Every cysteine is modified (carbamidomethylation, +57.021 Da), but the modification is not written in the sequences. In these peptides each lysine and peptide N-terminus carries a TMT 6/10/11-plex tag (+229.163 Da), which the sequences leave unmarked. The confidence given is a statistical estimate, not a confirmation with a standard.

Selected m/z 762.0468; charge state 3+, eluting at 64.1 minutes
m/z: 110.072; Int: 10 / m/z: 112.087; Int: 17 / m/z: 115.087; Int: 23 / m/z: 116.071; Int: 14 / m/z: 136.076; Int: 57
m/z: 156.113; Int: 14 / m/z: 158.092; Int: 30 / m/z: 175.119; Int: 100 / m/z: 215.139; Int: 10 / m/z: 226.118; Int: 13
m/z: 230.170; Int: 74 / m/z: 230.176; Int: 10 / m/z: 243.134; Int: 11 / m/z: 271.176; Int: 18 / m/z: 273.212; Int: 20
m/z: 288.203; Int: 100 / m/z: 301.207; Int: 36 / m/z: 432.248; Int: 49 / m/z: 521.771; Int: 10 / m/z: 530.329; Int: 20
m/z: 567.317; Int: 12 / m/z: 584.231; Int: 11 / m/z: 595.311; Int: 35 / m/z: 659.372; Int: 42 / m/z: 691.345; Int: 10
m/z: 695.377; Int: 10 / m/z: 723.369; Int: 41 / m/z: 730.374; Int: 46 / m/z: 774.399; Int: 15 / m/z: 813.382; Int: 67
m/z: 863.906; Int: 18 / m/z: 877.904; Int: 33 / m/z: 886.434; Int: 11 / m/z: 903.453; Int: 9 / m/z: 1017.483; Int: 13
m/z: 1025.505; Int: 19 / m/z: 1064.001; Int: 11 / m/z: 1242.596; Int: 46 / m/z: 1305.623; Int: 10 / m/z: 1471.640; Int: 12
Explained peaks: y1 +R 175.119, y2 +L 288.203, y4 +LE 530.329, y5 +E 659.372, y6 +D 774.399, y8 +NE 1017.483, y10 +PQ 1242.596, b1 +A 301.207, b2 +M 432.248, b3 +Y 595.311, b4 +Q 723.369, b5 +Y 886.434, b6++ +R 521.771, b9++ +PQN 691.345, b11++ +ED 813.382, b12++ +E 877.904, y1-NH3 158.092, y2-NH3 271.176, b6-NH3 1025.505, a1 273.212, a3 567.317, a4 695.377, EL-CO internal 215.139, PQ internal 226.118, EL internal 243.134, PQNED internal 584.231, imm. R-NH3 112.087, imm. Y 136.076, whole tag 230.170
Peptide matches:
- AMYQYRPQNEDELELR, probability 99%
Modifications: only the fixed ones
Monoisotopic mass: 2283.1157 Da
Precursor error: +1.3 ppm
Intensity explained: 84%
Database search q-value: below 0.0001
Taxon: Homo sapiens
Precursor neutral mass: 2283.119 Da

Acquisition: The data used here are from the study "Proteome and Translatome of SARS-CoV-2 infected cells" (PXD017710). Material from Homo sapiens was analysed. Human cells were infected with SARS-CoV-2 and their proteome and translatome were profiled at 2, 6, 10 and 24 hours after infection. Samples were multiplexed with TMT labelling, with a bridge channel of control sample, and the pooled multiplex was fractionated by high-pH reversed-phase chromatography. Sample conditions: run type: fraction series; material: cells; fraction: 2. Digestion enzyme: trypsin. These are HCD spectra acquired on Q Exactive HF.